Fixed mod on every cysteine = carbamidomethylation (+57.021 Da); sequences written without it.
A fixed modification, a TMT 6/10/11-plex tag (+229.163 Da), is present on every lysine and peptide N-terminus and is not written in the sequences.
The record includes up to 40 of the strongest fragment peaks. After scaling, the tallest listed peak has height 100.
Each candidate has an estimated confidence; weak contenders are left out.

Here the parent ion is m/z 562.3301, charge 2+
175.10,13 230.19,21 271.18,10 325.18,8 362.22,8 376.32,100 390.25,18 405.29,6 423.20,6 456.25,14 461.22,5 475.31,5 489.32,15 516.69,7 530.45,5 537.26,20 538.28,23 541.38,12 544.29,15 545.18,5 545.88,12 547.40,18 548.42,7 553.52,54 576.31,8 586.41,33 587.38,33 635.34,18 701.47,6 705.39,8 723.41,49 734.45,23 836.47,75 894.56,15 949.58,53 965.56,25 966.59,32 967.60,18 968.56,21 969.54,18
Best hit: CVSFILR
Match probability: 99%
Mods: only the fixed ones
Precursor error: +3.0 ppm
Bond coverage: 6 of 6
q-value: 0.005
Order not shown by the fragments: none
Matched peaks: 175.10 [y1], 271.18 [y2-NH3], 362.22 [a1], 390.25 [b1], 461.22 [a2], 489.32 [b2], 530.45 [y4-H2O], 553.52 [prec-H2O 2+], 576.31 [b3], 635.34 [y5], 705.39 [b4-H2O], 723.41 [b4], 734.45 [y6], 836.47 [b5], 949.58 [b6]

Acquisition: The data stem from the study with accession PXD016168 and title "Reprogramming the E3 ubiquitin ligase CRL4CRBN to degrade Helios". The material is from Homo sapiens. Recorded for this sample: run type: fraction series; strain: Jurkat; material: cells; health: T-cell acute lymphoblastic leukemia cell line; time: 4 hours; tmt channels: vehicle (DMSO) x3, ALV1 1 µM, ALV2 1 µM; fraction: 9. The proteins had been digested by trypsin. Fragmentation by CID; spectra measured on Orbitrap Fusion Lumos. Fragment m/z values are accurate only to about 0.5.